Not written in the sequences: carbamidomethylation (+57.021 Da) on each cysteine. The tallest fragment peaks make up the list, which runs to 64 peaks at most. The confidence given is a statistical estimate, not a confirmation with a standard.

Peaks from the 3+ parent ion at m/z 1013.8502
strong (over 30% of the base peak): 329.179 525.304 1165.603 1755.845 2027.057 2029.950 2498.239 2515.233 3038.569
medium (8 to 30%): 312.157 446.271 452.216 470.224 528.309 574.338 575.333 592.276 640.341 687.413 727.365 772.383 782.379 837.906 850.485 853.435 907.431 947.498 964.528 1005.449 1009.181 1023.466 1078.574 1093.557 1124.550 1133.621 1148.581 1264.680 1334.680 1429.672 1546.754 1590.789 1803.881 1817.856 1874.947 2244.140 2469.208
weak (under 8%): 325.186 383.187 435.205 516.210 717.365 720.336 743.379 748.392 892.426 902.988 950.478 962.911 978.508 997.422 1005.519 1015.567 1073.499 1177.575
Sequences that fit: not identified

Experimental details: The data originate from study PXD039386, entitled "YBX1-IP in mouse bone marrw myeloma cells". In terms of species, the sample is from Mus musculus. The proteins underwent trypsin digestion. The instrument was Q Exactive HF, and the fragmentation method was CID.